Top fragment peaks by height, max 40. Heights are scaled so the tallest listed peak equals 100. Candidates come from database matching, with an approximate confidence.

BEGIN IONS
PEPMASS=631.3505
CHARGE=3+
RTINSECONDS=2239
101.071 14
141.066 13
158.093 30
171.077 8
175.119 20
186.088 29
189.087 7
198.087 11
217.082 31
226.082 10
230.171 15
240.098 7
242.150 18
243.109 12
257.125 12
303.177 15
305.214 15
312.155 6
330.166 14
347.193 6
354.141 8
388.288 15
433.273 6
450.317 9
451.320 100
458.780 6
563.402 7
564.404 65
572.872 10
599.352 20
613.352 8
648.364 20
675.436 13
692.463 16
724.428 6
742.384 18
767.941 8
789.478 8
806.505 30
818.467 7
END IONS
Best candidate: NAATSSTDLK[TMTpro]PVVER
Certainty: almost certain
Precursor mass error: -2.0 ppm | Bonds covered: 7 of 14 | Observed mass: 1891.030 Da | Residues the ladder does not order: N1-A2, S6-D8, L9-K10, P11-E14
Labelled peaks:
158.093	a2
186.088	b2
599.352	y5
175.119	y1
305.214	whole tag
330.166	internal TDL
257.125	b3
572.872	y7²⁺
767.941	y11²⁺
818.467	y12²⁺
240.098	b3-NH3
312.155	internal TDL-H2O
724.428	y10²⁺

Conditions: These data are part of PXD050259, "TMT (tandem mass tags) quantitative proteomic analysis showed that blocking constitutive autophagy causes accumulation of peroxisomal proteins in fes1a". Organism(s): Arabidopsis thaliana. The sample: material: seedlings; medium: MS solid medium. Digestion: trypsin. Spectra from Q Exactive HF, fragmentation method HCD.